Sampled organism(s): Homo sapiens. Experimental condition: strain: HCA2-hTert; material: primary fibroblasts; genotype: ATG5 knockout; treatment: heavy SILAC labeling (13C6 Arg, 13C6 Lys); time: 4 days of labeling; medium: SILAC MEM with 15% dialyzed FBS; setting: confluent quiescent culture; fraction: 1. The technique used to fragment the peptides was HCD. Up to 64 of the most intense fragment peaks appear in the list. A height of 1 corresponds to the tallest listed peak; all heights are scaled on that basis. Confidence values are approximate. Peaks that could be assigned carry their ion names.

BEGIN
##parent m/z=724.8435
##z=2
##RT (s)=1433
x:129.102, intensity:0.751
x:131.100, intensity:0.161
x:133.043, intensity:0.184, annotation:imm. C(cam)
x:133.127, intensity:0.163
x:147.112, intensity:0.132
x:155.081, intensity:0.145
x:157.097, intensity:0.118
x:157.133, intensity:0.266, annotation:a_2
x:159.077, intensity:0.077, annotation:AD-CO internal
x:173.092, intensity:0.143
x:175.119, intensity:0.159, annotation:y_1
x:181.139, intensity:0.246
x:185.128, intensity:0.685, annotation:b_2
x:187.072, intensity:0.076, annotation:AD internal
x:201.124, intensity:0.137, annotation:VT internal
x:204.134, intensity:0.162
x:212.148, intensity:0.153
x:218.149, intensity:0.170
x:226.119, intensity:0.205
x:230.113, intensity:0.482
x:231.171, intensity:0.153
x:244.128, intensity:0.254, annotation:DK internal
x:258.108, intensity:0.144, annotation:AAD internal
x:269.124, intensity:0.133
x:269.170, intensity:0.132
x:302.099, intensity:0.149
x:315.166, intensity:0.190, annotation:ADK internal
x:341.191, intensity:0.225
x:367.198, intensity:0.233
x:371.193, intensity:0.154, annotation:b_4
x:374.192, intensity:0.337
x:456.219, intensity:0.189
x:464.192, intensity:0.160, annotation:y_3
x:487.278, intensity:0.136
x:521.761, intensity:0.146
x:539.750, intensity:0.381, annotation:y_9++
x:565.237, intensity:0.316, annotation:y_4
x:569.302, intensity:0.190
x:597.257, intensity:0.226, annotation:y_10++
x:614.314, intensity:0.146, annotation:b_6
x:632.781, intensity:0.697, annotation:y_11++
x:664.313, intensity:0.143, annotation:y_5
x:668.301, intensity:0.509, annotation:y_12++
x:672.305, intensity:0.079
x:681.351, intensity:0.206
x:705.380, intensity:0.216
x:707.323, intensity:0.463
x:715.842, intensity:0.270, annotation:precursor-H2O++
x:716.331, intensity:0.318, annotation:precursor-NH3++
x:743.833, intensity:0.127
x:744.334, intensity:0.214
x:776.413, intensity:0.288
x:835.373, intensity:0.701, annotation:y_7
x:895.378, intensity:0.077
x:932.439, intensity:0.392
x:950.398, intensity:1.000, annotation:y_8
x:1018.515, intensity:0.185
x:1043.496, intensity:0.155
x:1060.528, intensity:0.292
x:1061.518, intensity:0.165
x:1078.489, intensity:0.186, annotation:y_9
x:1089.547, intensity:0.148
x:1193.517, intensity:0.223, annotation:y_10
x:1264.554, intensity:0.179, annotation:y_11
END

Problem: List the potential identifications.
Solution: LAADKDGNVTC[+57.0215]ER
ID confidence: 99%
Also possible: none in contention

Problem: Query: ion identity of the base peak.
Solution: m/z: 950.398 | Ion: y_8 | Description: the last 8 residues (DGNVTCER), charge 1+

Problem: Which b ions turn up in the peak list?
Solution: b2, b4 and b6.

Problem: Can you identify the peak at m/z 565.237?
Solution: m/z 565.237 corresponds to y_4, i.e. the last 4 residues (TCER), charge 1+.

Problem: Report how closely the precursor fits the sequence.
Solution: Calculated m/z 724.8435 implies an error of -0.1 ppm.